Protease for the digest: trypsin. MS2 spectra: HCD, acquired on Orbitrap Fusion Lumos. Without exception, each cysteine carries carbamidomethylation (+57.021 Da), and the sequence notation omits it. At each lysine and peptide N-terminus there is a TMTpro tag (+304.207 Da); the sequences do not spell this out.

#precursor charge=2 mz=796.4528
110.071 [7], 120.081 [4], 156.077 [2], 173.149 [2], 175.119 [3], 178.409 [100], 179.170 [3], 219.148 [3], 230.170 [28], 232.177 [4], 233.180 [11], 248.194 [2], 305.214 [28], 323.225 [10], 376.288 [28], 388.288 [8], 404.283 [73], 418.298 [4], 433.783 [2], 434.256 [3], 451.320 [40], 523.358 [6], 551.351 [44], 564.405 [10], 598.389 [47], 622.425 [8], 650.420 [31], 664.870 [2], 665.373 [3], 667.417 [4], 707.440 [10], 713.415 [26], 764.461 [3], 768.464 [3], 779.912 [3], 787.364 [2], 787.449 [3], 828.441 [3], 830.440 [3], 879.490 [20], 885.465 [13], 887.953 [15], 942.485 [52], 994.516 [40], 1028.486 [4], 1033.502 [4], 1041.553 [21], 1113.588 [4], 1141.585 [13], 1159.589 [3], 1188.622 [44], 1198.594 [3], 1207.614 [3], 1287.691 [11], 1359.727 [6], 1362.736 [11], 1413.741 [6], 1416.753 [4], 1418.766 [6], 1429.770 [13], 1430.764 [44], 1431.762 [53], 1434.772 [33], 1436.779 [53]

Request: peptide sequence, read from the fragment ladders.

From precursor m/z 796.4528 and charge 2+, the neutral mass comes to 1590.891 Da.

y fragments, read from the C-terminus, starting with one water and one proton (19.018):
y1 451.320: +432.302 = K(+304.21)
y2 598.389: +147.069 = F
y3 713.415: +115.026 = D
y4 828.441: +115.026 = D
y5 885.465: +57.024 = G
y6 942.485: +57.020 = G
y7 1041.553: +99.068 = V
y8 1188.622: +147.069 = F
Step from the final y ion to the whole peptide (MH+): 403.28 = V with the terminal +304.21

b ions: N-terminus first, starting mass one proton (1.007):
b1 404.283: +403.276 = V with the terminal +304.21
b2 551.351: +147.068 = F
b3 650.420: +99.069 = V
b4 707.440: +57.020 = G
b5 764.461: +57.021 = G
b6 879.490: +115.029 = D
b7 994.516: +115.026 = D
b8 1141.585: +147.069 = F
From the last b ion to the whole peptide (MH+ - H2O): 432.30 = K(+304.21)

The peptide in the match is VFVGGDDFK, at 1590.890 Da by calculation.

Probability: 0.99
Marked peaks: 451.32 [y1] | 598.39 [y2] | 713.42 [y3] | 828.44 [y4] | 885.47 [y5] | 942.49 [y6] | 1041.55 [y7] | 1188.62 [y8] | 404.28 [b1] | 551.35 [b2] | 650.42 [b3] | 707.44 [b4] | 764.46 [b5] | 879.49 [b6] | 994.52 [b7] | 1141.59 [b8] | 376.29 [a1] | 523.36 [a2] | 622.43 [a3] | 1113.59 [a8] | 787.45 [precursor-H2O^2] | 120.08 [F immonium] | 305.21 [cleaved tag]